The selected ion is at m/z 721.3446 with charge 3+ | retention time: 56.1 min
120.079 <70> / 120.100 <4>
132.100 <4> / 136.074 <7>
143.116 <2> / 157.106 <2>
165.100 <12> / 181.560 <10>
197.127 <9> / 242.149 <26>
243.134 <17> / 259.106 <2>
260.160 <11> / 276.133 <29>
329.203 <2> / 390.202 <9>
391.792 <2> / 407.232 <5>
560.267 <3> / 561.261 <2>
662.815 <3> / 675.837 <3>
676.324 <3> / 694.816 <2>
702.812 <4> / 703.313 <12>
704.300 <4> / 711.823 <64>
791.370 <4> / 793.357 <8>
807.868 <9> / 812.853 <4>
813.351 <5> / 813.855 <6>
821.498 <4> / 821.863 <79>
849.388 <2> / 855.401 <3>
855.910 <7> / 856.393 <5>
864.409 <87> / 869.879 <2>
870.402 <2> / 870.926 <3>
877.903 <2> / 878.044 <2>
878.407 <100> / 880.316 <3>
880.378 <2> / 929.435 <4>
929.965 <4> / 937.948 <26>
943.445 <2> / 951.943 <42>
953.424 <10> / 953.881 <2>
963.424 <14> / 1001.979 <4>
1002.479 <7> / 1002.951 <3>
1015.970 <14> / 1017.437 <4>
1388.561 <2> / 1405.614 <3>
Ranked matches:
- RATNYNAGDRSTDYGIFQI [0.99]
Mods: none
Explained intensity: 69%
Bonds covered: 10 of 18
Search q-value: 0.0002
Protein: Lysozyme C (LYZ, P61626)
Precursor neutral mass: 2161.012 Da
Order taken from the database: R1-T3, N4-A7, G8-D9, S11-D13
Ion assignments:
120.079 <70> (immonium F) / 120.100 <4> (?)
132.100 <4> (y1) / 136.074 <7> (immonium Y)
143.116 <2> (?) / 157.106 <2> (?)
165.100 <12> (b3++) / 181.560 <10> (?)
197.127 <9> (?) / 242.149 <26> (y2-H2O)
243.134 <17> (y2-NH3) / 259.106 <2> (?)
260.160 <11> (y2) / 276.133 <29> (FQ internal)
329.203 <2> (?) / 390.202 <9> (y3-NH3)
391.792 <2> (?) / 407.232 <5> (y3)
560.267 <3> (b10++) / 561.261 <2> (?)
662.815 <3> (?) / 675.837 <3> (?)
676.324 <3> (?) / 694.816 <2> (?)
702.812 <4> (b13-H2O++) / 703.313 <12> (b6-NH3)
704.300 <4> (?) / 711.823 <64> (b13++)
791.370 <4> (b7) / 793.357 <8> (b14++)
807.868 <9> (?) / 812.853 <4> (b15-H2O++)
813.351 <5> (b15-NH3++) / 813.855 <6> (b15-NH3++ 13C)
821.498 <4> (?) / 821.863 <79> (b15++)
849.388 <2> (?) / 855.401 <3> (?)
855.910 <7> (?) / 856.393 <5> (?)
864.409 <87> (?) / 869.879 <2> (b16-NH3++)
870.402 <2> (?) / 870.926 <3> (?)
877.903 <2> (?) / 878.044 <2> (?)
878.407 <100> (b16++) / 880.316 <3> (?)
880.378 <2> (?) / 929.435 <4> (?)
929.965 <4> (?) / 937.948 <26> (?)
943.445 <2> (?) / 951.943 <42> (b17++)
953.424 <10> (?) / 953.881 <2> (?)
963.424 <14> (b9) / 1001.979 <4> (?)
1002.479 <7> (?) / 1002.951 <3> (?)
1015.970 <14> (b18++) / 1017.437 <4> (?)
1388.561 <2> (?) / 1405.614 <3> (b13-NH3)

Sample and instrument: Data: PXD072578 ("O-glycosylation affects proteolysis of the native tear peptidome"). Species of origin: Homo sapiens. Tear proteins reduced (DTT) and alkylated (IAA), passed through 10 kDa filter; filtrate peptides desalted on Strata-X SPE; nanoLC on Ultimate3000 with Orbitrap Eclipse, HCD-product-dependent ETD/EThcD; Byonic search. The sample: material: tear fluid; extract: endogenous peptides (10 kDa filtrate). The peptides went into the measurement without being digested by a protease. Acquisition details: instrument Orbitrap Eclipse, fragmentation HCD.